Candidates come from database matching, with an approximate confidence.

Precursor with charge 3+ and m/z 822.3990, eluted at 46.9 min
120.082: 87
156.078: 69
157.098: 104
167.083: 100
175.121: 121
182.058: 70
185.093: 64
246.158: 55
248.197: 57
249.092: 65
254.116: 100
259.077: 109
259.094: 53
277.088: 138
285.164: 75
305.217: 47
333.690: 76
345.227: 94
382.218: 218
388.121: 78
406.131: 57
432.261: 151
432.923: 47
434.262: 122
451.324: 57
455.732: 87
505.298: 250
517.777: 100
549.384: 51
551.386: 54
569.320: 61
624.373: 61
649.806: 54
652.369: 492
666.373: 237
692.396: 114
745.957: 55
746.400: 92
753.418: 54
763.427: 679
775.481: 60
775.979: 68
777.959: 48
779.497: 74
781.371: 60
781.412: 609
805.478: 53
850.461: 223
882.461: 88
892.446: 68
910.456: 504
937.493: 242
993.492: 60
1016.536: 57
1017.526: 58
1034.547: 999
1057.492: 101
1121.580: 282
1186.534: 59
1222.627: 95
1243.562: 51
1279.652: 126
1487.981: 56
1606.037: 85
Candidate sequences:
1. [TMTpro]-EAFEEM[Oxidation]EGTSPSSPPHSVAR 99%
Modifications: a TMTpro tag on the N-terminus and oxidation on M6
Formula: C98[13C]7H162N26[15N]2O38S
Theoretical neutral mass: 2464.1501 Da
Matched intensity: 85%
Residues the ladder does not order: none
Fragment matches:
  120.082 imm(F)
  157.098 SP-CO internal
  167.083 SP-H2O internal
  175.121 y1+
  185.093 SP internal
  246.158 y2+
  249.092 EM[Oxidation]-CO internal
  259.077 EM[Oxidation]-H2O internal
  259.094 EE internal
  277.088 EM[Oxidation] internal
  285.164 y5++
  305.217 whole tag
  333.690 y6++
  345.227 y3+
  382.218 y7++
  388.121 EEM[Oxidation]-H2O internal
  406.131 EEM[Oxidation] internal
  432.261 y4+
  434.262 b1+
  505.298 b2+
  517.777 y10++
  569.320 y5+
  624.373 a3+
  652.369 b3+
  666.373 y6+
  746.400 y7-NH3+
  753.418 a4+
  763.427 y7+
  781.412 b4+
  850.461 y8+
  882.461 a5+
  892.446 b5-H2O+
  910.456 b5+
  937.493 y9+
  993.492 b6-CH4SO+
  1016.536 y10-H2O+
  1017.526 y10-NH3+
  1034.547 y10+
  1057.492 b6+
  1121.580 y11+
  1186.534 b7+
  1222.627 y12+
  1243.562 b8+
  1279.652 y13+

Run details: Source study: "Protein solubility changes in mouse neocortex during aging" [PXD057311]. The biological material was derived from Mus musculus. The study examines how protein solubility changes in mouse neocortex during aging, profiling the insoluble proteome (insolubilome) as a readout of proteostasis. Neocortex tissue fractions from mice of different ages were labelled with 18-plex TMT, pooled and fractionated, so every run contains all conditions. Sample details: run type: fraction series; material: neocortex; fraction: basic pH fraction 30. Proteins were proteolysed with trypsin. For these measurements the instrument was Orbitrap Exploris 480 and fragmentation was done by HCD.